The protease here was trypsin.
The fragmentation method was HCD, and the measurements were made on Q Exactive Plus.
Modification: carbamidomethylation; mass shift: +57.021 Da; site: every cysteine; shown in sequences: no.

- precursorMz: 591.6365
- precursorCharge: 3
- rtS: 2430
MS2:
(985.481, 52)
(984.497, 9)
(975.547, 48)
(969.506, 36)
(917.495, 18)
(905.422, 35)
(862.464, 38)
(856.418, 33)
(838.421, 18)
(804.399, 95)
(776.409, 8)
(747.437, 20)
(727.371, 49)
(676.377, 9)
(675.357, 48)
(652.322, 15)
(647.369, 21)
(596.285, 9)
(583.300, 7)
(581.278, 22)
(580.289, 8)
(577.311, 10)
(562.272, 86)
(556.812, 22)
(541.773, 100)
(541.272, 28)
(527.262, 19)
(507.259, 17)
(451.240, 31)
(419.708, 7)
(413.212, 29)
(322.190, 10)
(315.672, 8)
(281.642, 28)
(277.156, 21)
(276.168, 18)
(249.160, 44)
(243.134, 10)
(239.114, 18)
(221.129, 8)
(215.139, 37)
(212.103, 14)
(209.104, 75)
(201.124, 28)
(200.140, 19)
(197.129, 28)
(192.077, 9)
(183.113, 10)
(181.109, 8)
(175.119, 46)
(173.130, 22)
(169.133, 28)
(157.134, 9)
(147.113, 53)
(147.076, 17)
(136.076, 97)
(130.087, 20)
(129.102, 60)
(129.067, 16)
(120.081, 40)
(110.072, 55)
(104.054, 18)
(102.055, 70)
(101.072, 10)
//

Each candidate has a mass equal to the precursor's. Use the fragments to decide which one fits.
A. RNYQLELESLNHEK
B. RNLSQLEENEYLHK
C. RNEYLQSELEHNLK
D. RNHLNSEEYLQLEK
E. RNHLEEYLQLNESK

Option A. The b and y ions that match come to 11 for A, 1 for B, 3 for C, 1 for D and 2 for E.

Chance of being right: 99%
Identified fragments: 101.072 = imm(Q), 102.055 = imm(E), 110.072 = imm(H), 129.102 = y1-H2O, 130.087 = y1-NH3, 136.076 = imm(Y), 147.113 = y1, 281.642 = b4(2+), 413.212 = y3, 419.708 = y7-H2O(2+), 527.262 = y4, 541.272 = y9-NH3(2+), 562.272 = b4, 675.357 = b5, 727.371 = y6, 776.409 = a6, 804.399 = b6, 838.421 = y7-H2O, 856.418 = y7, 917.495 = b7, 969.506 = y8